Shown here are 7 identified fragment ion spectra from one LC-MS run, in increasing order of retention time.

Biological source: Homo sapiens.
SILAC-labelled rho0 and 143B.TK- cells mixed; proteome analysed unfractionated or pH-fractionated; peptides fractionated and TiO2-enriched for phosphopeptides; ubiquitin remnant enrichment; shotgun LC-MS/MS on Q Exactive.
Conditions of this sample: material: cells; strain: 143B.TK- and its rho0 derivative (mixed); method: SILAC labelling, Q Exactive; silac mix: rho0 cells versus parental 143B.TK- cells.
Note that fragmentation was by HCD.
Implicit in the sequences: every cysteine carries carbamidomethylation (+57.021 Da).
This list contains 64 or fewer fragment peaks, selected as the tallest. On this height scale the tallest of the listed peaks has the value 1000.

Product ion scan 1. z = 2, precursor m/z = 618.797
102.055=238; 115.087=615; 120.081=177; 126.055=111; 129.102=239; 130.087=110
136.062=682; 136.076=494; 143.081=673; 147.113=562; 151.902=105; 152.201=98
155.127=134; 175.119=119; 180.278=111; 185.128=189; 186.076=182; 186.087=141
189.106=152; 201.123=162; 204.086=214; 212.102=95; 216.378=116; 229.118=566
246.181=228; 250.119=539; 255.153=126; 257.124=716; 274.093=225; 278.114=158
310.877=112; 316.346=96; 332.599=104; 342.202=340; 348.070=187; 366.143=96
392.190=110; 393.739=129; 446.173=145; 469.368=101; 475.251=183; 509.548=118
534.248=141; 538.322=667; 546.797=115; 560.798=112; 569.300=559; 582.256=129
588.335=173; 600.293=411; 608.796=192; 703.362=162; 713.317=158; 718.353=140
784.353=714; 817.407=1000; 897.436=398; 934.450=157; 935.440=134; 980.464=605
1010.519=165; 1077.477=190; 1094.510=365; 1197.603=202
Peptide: AANYNDINDVK
Match probability: 0.99
Not ruled out: n/a
Elemental formula: C52H81N15O20 | Measured neutral mass: 1235.579 Da
Annotation:
102.055=238 = none; 115.087=615 = a2; 120.081=177 = none; 126.055=111 = none; 129.102=239 = y1-H2O; 130.087=110 = y1-NH3
136.062=682 = none; 136.076=494 = imm(Y); 143.081=673 = b2; 147.113=562 = y1; 151.902=105 = none; 152.201=98 = none
155.127=134 = none; 175.119=119 = none; 180.278=111 = none; 185.128=189 = none; 186.076=182 = none; 186.087=141 = none
189.106=152 = none; 201.123=162 = none; 204.086=214 = none; 212.102=95 = none; 216.378=116 = none; 229.118=566 = none
246.181=228 = y2; 250.119=539 = none; 255.153=126 = none; 257.124=716 = b3; 274.093=225 = none; 278.114=158 = none
310.877=112 = none; 316.346=96 = none; 332.599=104 = none; 342.202=340 = none; 348.070=187 = none; 366.143=96 = none
392.190=110 = none; 393.739=129 = none; 446.173=145 = none; 469.368=101 = none; 475.251=183 = y4; 509.548=118 = none
534.248=141 = none; 538.322=667 = none; 546.797=115 = none; 560.798=112 = none; 569.300=559 = none; 582.256=129 = none
588.335=173 = y5; 600.293=411 = none; 608.796=192 = none; 703.362=162 = y6; 713.317=158 = none; 718.353=140 = none
784.353=714 = none; 817.407=1000 = y7; 897.436=398 = none; 934.450=157 = none; 935.440=134 = none; 980.464=605 = y8
1010.519=165 = none; 1077.477=190 = y9-NH3; 1094.510=365 = y9; 1197.603=202 = none

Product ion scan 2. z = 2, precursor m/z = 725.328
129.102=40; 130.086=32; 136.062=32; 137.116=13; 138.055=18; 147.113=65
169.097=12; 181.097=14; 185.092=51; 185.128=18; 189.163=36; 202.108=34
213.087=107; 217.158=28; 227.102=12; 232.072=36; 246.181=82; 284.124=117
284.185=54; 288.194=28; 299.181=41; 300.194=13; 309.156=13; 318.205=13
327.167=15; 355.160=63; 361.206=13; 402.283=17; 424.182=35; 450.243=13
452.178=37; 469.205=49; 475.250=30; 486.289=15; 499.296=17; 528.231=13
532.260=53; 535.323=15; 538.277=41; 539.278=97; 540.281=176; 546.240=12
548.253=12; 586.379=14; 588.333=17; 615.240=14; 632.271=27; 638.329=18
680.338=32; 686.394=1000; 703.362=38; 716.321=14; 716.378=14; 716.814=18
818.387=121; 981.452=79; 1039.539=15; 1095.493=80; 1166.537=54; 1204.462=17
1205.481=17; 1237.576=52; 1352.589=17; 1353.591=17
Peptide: PDAANYN[Deamidated]DINDVK
Match probability: 0.99
Not ruled out: n/a
Elemental formula: C61H92N16O25 | Measured neutral mass: 1448.641 Da
Annotation:
129.102=40 = y1-H2O; 130.086=32 = y1-NH3; 136.062=32 = none; 137.116=13 = none; 138.055=18 = none; 147.113=65 = y1
169.097=12 = none; 181.097=14 = none; 185.092=51 = a2; 185.128=18 = none; 189.163=36 = none; 202.108=34 = none
213.087=107 = b2; 217.158=28 = none; 227.102=12 = none; 232.072=36 = none; 246.181=82 = y2; 284.124=117 = b3
284.185=54 = none; 288.194=28 = none; 299.181=41 = none; 300.194=13 = none; 309.156=13 = none; 318.205=13 = none
327.167=15 = a4; 355.160=63 = b4; 361.206=13 = y3; 402.283=17 = none; 424.182=35 = none; 450.243=13 = none
452.178=37 = b5-NH3; 469.205=49 = b5; 475.250=30 = y4; 486.289=15 = none; 499.296=17 = none; 528.231=13 = none
532.260=53 = none; 535.323=15 = none; 538.277=41 = none; 539.278=97 = none; 540.281=176 = none; 546.240=12 = none
548.253=12 = y9++; 586.379=14 = none; 588.333=17 = y5; 615.240=14 = b6-NH3; 632.271=27 = b6; 638.329=18 = none
680.338=32 = none; 686.394=1000 = none; 703.362=38 = y6; 716.321=14 = precursor-H2O++; 716.378=14 = none; 716.814=18 = precursor-NH3++
818.387=121 = y7; 981.452=79 = y8; 1039.539=15 = none; 1095.493=80 = y9; 1166.537=54 = y10; 1204.462=17 = b11
1205.481=17 = none; 1237.576=52 = y11; 1352.589=17 = y12; 1353.591=17 = y12 isotope

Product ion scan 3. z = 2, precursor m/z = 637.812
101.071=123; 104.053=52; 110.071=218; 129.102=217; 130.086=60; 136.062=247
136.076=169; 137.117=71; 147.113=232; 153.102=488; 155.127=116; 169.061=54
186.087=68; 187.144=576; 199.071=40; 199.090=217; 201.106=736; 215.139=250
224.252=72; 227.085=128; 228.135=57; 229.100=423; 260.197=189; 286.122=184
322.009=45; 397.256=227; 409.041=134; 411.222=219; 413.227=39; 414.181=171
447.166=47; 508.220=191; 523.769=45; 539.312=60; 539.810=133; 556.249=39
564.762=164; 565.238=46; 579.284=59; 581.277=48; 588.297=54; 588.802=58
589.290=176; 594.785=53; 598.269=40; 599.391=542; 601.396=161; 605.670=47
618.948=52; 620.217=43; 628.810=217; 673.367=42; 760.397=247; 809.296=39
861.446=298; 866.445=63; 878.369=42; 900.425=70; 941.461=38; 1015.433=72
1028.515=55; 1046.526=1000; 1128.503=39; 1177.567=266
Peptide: PMGQTSFEHLK
Match probability: 0.99
Not ruled out: n/a
Elemental formula: C56H87N15O17S | Measured neutral mass: 1273.609 Da
Annotation:
101.071=123 = imm(Q); 104.053=52 = imm(M); 110.071=218 = imm(H); 129.102=217 = y1-H2O; 130.086=60 = y1-NH3; 136.062=247 = none
136.076=169 = none; 137.117=71 = none; 147.113=232 = y1; 153.102=488 = none; 155.127=116 = none; 169.061=54 = none
186.087=68 = int. GQ; 187.144=576 = none; 199.071=40 = none; 199.090=217 = none; 201.106=736 = a2; 215.139=250 = none
224.252=72 = none; 227.085=128 = none; 228.135=57 = none; 229.100=423 = b2; 260.197=189 = y2; 286.122=184 = b3
322.009=45 = none; 397.256=227 = y3; 409.041=134 = none; 411.222=219 = none; 413.227=39 = none; 414.181=171 = b4
447.166=47 = none; 508.220=191 = b9++; 523.769=45 = y9++; 539.312=60 = none; 539.810=133 = none; 556.249=39 = b10-NH3++
564.762=164 = b10++; 565.238=46 = none; 579.284=59 = none; 581.277=48 = none; 588.297=54 = none; 588.802=58 = none
589.290=176 = y10++; 594.785=53 = none; 598.269=40 = none; 599.391=542 = none; 601.396=161 = none; 605.670=47 = none
618.948=52 = none; 620.217=43 = none; 628.810=217 = precursor-H2O++; 673.367=42 = y5; 760.397=247 = y6; 809.296=39 = none
861.446=298 = y7; 866.445=63 = none; 878.369=42 = b8; 900.425=70 = none; 941.461=38 = none; 1015.433=72 = b9
1028.515=55 = y9-H2O; 1046.526=1000 = y9; 1128.503=39 = none; 1177.567=266 = y10

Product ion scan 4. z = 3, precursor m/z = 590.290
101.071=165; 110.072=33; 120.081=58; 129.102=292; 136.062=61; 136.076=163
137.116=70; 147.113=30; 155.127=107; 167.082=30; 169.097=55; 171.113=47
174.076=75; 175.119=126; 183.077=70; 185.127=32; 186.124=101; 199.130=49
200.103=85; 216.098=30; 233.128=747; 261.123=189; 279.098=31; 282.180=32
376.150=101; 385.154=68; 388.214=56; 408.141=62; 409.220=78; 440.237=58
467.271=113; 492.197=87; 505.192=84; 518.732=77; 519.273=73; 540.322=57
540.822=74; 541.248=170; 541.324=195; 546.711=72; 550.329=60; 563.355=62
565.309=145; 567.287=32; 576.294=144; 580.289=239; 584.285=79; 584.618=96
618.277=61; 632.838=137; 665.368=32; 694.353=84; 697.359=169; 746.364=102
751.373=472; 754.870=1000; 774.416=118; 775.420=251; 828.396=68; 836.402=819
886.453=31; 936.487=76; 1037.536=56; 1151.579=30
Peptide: PYDELNTGKGEGVAYR
Match probability: 0.99
Not ruled out: n/a
Elemental formula: C77H117N21O27 | Measured neutral mass: 1767.848 Da
Annotation:
101.071=165 = none; 110.072=33 = none; 120.081=58 = none; 129.102=292 = none; 136.062=61 = none; 136.076=163 = imm(Y)
137.116=70 = none; 147.113=30 = none; 155.127=107 = none; 167.082=30 = none; 169.097=55 = none; 171.113=47 = int. VA
174.076=75 = none; 175.119=126 = y1; 183.077=70 = none; 185.127=32 = none; 186.124=101 = int. GK; 199.130=49 = none
200.103=85 = none; 216.098=30 = int. NT; 233.128=747 = a2; 261.123=189 = b2; 279.098=31 = int. YD; 282.180=32 = none
376.150=101 = b3; 385.154=68 = none; 388.214=56 = none; 408.141=62 = int. YDE; 409.220=78 = y3; 440.237=58 = y8++
467.271=113 = none; 492.197=87 = none; 505.192=84 = b4; 518.732=77 = none; 519.273=73 = y10++; 540.322=57 = none
540.822=74 = none; 541.248=170 = none; 541.324=195 = none; 546.711=72 = none; 550.329=60 = none; 563.355=62 = none
565.309=145 = y5; 567.287=32 = y11-H2O++; 576.294=144 = y11++; 580.289=239 = none; 584.285=79 = precursor-H2O+++; 584.618=96 = precursor-NH3+++
618.277=61 = b5; 632.838=137 = y12++; 665.368=32 = none; 694.353=84 = y6; 697.359=169 = y13++; 746.364=102 = y14-NH3++
751.373=472 = y7; 754.870=1000 = y14++; 774.416=118 = none; 775.420=251 = none; 828.396=68 = none; 836.402=819 = y15++
886.453=31 = none; 936.487=76 = y9; 1037.536=56 = y10; 1151.579=30 = y11

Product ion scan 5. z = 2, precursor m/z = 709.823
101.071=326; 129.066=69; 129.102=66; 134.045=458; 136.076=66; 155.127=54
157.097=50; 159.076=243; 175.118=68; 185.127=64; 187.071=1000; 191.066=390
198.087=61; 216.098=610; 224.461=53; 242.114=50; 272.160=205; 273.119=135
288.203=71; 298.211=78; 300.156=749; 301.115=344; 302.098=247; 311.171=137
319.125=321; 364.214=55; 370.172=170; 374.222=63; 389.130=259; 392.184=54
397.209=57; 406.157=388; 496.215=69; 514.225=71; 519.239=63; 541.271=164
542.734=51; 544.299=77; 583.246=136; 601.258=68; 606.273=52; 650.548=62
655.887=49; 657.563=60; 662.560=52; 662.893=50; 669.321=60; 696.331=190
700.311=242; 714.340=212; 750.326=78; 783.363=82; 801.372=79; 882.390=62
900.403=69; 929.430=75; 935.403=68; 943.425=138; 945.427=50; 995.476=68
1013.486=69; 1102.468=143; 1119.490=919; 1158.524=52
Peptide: DALPSGGAGSSLSQGD
Match probability: 0.99
Not ruled out: n/a
Elemental formula: C56H91N17O26 | Measured neutral mass: 1417.631 Da
Annotation:
101.071=326 = imm(Q); 129.066=69 = int. GA; 129.102=66 = none; 134.045=458 = y1; 136.076=66 = none; 155.127=54 = none
157.097=50 = none; 159.076=243 = a2; 175.118=68 = none; 185.127=64 = int. AL; 187.071=1000 = b2; 191.066=390 = y2
198.087=61 = int. SQ-H2O; 216.098=610 = int. SQ; 224.461=53 = none; 242.114=50 = int. PSG; 272.160=205 = a3; 273.119=135 = int. SQG
288.203=71 = none; 298.211=78 = none; 300.156=749 = b3; 301.115=344 = y3-H2O; 302.098=247 = y3-NH3; 311.171=137 = none
319.125=321 = y3; 364.214=55 = none; 370.172=170 = int. PSGGA; 374.222=63 = none; 389.130=259 = y4-NH3; 392.184=54 = none
397.209=57 = b4; 406.157=388 = y4; 496.215=69 = none; 514.225=71 = none; 519.239=63 = y5; 541.271=164 = none
542.734=51 = none; 544.299=77 = none; 583.246=136 = none; 601.258=68 = none; 606.273=52 = y6; 650.548=62 = none
655.887=49 = none; 657.563=60 = none; 662.560=52 = none; 662.893=50 = none; 669.321=60 = b8; 696.331=190 = none
700.311=242 = none; 714.340=212 = none; 750.326=78 = y8; 783.363=82 = none; 801.372=79 = none; 882.390=62 = b11-H2O
900.403=69 = b11; 929.430=75 = none; 935.403=68 = y11; 943.425=138 = none; 945.427=50 = none; 995.476=68 = b12-H2O
1013.486=69 = b12; 1102.468=143 = y13-NH3; 1119.490=919 = y13; 1158.524=52 = none

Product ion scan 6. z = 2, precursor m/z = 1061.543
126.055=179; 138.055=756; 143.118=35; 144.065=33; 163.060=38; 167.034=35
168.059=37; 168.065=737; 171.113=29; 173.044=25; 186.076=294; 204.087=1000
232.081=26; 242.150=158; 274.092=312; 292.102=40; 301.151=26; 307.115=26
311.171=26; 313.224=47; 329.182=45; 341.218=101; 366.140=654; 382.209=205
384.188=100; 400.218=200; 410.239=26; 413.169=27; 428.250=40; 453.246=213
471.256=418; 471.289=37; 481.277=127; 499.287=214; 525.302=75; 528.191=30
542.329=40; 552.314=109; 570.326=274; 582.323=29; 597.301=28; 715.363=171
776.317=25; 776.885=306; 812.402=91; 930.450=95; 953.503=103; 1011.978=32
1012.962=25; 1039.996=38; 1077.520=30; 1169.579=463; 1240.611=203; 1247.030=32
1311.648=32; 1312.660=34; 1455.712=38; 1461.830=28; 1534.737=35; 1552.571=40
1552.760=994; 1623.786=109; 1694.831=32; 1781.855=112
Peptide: AVAVSAAPGSAAPAAGSAPAAAEEK
Match probability: 0.99
Not ruled out: n/a
Elemental formula: C90H148N26O33 | Measured neutral mass: 2121.071 Da
Annotation:
126.055=179 = none; 138.055=756 = none; 143.118=35 = a2; 144.065=33 = none; 163.060=38 = none; 167.034=35 = none
168.059=37 = none; 168.065=737 = none; 171.113=29 = b2; 173.044=25 = none; 186.076=294 = none; 204.087=1000 = none
232.081=26 = none; 242.150=158 = b3; 274.092=312 = none; 292.102=40 = none; 301.151=26 = none; 307.115=26 = none
311.171=26 = int. AAPA; 313.224=47 = a4; 329.182=45 = int. AVSA; 341.218=101 = b4; 366.140=654 = none; 382.209=205 = none
384.188=100 = int. PGSAA; 400.218=200 = none; 410.239=26 = b5-H2O; 413.169=27 = none; 428.250=40 = b5; 453.246=213 = none
471.256=418 = none; 471.289=37 = a6; 481.277=127 = b6-H2O; 499.287=214 = b6; 525.302=75 = none; 528.191=30 = none
542.329=40 = a7; 552.314=109 = b7-H2O; 570.326=274 = b7; 582.323=29 = none; 597.301=28 = none; 715.363=171 = y7
776.317=25 = none; 776.885=306 = y18++; 812.402=91 = y19++; 930.450=95 = y10; 953.503=103 = b12; 1011.978=32 = none
1012.962=25 = none; 1039.996=38 = none; 1077.520=30 = none; 1169.579=463 = y13; 1240.611=203 = y14; 1247.030=32 = none
1311.648=32 = y15; 1312.660=34 = y15 isotope; 1455.712=38 = y17; 1461.830=28 = none; 1534.737=35 = y18-H2O; 1552.571=40 = none
1552.760=994 = y18; 1623.786=109 = y19; 1694.831=32 = y20; 1781.855=112 = y21

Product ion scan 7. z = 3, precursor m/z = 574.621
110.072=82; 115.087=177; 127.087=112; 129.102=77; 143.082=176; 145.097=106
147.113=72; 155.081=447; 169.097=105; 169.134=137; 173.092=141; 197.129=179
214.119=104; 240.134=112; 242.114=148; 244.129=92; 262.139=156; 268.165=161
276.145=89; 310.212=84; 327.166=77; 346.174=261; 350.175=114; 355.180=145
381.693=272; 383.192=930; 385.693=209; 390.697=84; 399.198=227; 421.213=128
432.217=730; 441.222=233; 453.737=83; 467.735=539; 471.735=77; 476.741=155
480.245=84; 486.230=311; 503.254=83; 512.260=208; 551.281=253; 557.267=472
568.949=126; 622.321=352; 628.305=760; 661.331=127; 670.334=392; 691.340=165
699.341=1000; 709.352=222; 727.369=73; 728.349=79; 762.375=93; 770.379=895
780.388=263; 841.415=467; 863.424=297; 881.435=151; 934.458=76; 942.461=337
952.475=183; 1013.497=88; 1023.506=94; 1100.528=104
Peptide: PGLDPAASATAAAAASHDK
Match probability: 0.99
Not ruled out: n/a
Elemental formula: C72H116N22O27 | Measured neutral mass: 1720.841 Da
Annotation:
110.072=82 = imm(H); 115.087=177 = int. AA-CO; 127.087=112 = a2; 129.102=77 = y1-H2O; 143.082=176 = int. AA; 145.097=106 = int. AT-CO
147.113=72 = y1; 155.081=447 = b2; 169.097=105 = int. PA; 169.134=137 = none; 173.092=141 = int. AT; 197.129=179 = none
214.119=104 = int. AAA; 240.134=112 = int. PAA; 242.114=148 = none; 244.129=92 = y2-H2O; 262.139=156 = y2; 268.165=161 = b3
276.145=89 = none; 310.212=84 = none; 327.166=77 = int. PAAS; 346.174=261 = none; 350.175=114 = y7++; 355.180=145 = none
381.693=272 = none; 383.192=930 = b4; 385.693=209 = y8++; 390.697=84 = none; 399.198=227 = y3; 421.213=128 = y9++
432.217=730 = none; 441.222=233 = none; 453.737=83 = none; 467.735=539 = none; 471.735=77 = y10++; 476.741=155 = none
480.245=84 = b5; 486.230=311 = y4; 503.254=83 = none; 512.260=208 = none; 551.281=253 = b6; 557.267=472 = y5
568.949=126 = precursor-NH3+++; 622.321=352 = b7; 628.305=760 = y6; 661.331=127 = y15-H2O++; 670.334=392 = y15++; 691.340=165 = b8-H2O
699.341=1000 = y7; 709.352=222 = b8; 727.369=73 = none; 728.349=79 = none; 762.375=93 = b9-H2O; 770.379=895 = y8
780.388=263 = b9; 841.415=467 = y9; 863.424=297 = b10-H2O; 881.435=151 = b10; 934.458=76 = b11-H2O; 942.461=337 = y10
952.475=183 = b11; 1013.497=88 = y11; 1023.506=94 = b12; 1100.528=104 = y12